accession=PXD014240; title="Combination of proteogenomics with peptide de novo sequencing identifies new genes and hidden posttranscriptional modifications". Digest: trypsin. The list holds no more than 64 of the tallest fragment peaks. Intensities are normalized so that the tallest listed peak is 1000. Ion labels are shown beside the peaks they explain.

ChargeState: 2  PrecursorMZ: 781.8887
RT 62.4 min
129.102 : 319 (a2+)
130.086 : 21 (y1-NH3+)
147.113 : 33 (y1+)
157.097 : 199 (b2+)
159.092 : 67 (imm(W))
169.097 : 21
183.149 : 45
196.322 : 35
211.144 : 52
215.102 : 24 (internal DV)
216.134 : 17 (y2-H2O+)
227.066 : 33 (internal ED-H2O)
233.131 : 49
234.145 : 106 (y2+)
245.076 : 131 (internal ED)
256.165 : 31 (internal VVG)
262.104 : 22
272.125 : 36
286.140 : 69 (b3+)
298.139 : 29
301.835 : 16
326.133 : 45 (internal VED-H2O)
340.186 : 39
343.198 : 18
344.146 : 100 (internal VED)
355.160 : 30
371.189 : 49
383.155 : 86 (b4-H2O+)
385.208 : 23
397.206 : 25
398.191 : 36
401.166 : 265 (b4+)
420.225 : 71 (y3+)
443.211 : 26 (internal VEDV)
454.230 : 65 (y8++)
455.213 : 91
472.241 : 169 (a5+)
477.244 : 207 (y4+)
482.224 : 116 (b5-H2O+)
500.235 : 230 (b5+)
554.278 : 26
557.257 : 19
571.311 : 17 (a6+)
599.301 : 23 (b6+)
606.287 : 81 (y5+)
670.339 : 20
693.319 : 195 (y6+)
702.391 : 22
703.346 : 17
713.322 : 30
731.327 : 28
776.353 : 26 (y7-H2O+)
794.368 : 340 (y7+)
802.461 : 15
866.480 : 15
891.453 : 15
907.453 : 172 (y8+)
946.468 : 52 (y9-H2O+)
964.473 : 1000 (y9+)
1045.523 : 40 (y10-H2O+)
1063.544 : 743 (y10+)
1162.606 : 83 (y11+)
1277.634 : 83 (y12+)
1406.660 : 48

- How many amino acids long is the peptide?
  Residues: 15.

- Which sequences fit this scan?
  GVEDVVGLTSEGWSK
Conf.: secure

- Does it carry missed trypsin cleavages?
  No site was missed.

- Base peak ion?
  m/z 964.473: y9+, the last 9 residues (GLTSEGWSK), charge 1+.